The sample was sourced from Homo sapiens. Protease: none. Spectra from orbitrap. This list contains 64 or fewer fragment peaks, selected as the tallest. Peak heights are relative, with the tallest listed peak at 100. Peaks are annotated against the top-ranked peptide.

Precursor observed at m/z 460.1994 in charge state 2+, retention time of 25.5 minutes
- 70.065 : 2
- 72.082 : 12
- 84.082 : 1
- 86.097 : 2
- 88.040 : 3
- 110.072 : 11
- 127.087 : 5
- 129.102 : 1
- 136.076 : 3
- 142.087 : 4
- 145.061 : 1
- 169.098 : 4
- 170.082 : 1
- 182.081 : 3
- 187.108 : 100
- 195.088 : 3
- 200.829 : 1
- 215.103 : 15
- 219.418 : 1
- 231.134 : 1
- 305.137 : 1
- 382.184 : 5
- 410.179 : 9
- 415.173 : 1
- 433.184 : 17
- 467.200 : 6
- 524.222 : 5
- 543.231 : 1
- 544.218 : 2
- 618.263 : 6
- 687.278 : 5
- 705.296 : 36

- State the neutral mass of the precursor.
  918.384 Da, obtained as 2 × (m/z − 1.00728).

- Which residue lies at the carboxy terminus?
  Y = tyrosine.

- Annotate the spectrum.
  - 72.08: Imm-V
- 88.04: a1
- 110.07: Imm-H
- 136.08: Imm-Y
- 145.06: internal SG
- 182.08: y1
- 187.11: a2
- 195.09: internal HG
- 215.10: b2
- 410.18: internal SGQH
- 415.17: y4-H2O
- 433.18: y4
- 544.22: y5-NH3
- 618.26: y6
- 687.28: y7-H2O
- 705.30: y7

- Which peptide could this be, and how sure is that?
    DVSGQHGGY (prob. 99%)